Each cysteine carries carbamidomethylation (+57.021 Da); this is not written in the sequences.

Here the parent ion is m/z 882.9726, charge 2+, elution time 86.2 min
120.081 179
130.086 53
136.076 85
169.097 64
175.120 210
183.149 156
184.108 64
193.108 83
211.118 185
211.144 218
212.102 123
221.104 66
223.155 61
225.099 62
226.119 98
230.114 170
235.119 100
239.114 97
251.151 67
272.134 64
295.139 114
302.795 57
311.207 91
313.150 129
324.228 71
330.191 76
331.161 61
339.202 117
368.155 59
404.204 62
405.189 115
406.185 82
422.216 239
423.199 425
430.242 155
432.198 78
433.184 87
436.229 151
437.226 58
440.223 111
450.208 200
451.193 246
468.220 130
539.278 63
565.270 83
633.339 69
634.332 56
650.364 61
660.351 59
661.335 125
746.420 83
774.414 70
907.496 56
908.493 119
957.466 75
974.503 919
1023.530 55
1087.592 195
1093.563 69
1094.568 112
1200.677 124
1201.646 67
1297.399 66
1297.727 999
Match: QTTHPLLPGAIAEFNR
Confidence: secure
PTMs: none
Molecular formula: C79H125N23O23
Calculated monoisotopic mass: 1763.9319 Da
Protein's organism: Proteus mirabilis
Neutral mass: 1763.931 Da
Order not shown by the fragments: Q1-T2, P8-A12, F14-N15
Peak assignments:
m/z 1297.727: y12
m/z 974.503: y9
m/z 451.193: b4-NH3
m/z 211.144: int PL
m/z 175.120: y1
m/z 450.208: b4-H2O
m/z 1087.592: y10
m/z 211.118: int TH-CO
m/z 120.081: imm. F
m/z 230.114: b2
m/z 183.149: int PL-CO
m/z 436.229: y3
m/z 468.220: b4
m/z 313.150: b3-H2O
m/z 661.335: b6-NH3
m/z 1200.677: b12
m/z 212.102: b2-H2O
m/z 339.202: int LPGA
m/z 440.223: a4
m/z 235.119: int HP
m/z 226.119: int PGA
m/z 239.114: int TH
m/z 565.270: b5
m/z 957.466: y9-NH3
m/z 324.228: int PLL
m/z 774.414: b7-NH3
m/z 221.104: int TH-H2O
m/z 272.134: y2-NH3
m/z 539.278: int PGAIAE
m/z 331.161: b3
m/z 660.351: b6-H2O

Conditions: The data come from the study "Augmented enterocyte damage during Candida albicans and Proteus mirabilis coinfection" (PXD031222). Species listed for the study: Candida albicans and Proteus mirabilis HI4320. Proteolysis: trypsin. Recorded on Q Exactive HF.